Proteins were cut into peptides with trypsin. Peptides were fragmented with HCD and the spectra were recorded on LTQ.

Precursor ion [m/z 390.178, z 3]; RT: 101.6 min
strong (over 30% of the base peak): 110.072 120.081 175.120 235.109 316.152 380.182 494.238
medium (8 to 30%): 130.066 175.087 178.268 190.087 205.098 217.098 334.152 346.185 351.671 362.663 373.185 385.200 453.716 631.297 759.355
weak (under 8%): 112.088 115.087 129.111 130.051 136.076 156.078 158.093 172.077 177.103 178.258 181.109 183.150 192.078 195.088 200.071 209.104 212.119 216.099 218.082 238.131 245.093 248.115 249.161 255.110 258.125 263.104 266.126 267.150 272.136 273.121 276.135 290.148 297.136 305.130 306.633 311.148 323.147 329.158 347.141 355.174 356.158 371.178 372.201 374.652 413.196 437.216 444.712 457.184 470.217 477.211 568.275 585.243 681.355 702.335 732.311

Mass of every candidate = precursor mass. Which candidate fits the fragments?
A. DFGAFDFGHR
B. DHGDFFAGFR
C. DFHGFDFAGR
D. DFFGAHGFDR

DFFGAHGFDR (D). Ion types: b and y; matched: 5 for A, 1 for B, 4 for C and 13 for D.

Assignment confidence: very strong, 99%
Peak assignments: 235.109 (a2+), 494.238 (y4+), 120.081 (imm F), 316.152 (y5++), 175.120 (y1+), 110.072 (imm H), 380.182 (y7++), 631.297 (y5+), 453.716 (y8++), 205.098 (int(FG)), 759.355 (y7+), 351.671 (y6++), 702.335 (y6+), 437.216 (y3+), 266.126 (int(GAH)), 177.103 (int(FG-CO)), 158.093 (y1-NH3+), 209.104 (int(AH)), 263.104 (b2+), 457.184 (int(HGFD)), 272.136 (y2-H2O+), 181.109 (int(AH-CO)), 273.121 (y2-NH3+), 195.088 (int(HG)), 413.196 (int(FGAH)), 245.093 (b2-H2O+), 290.148 (y2+), 276.135 (int(FGA)), 477.211 (y4-NH3+), 112.088 (imm R-NH3), 444.712 (y8-H2O++), 732.311 (b7+), 371.178 (y7-H2O++), 323.147 (int(GAHG))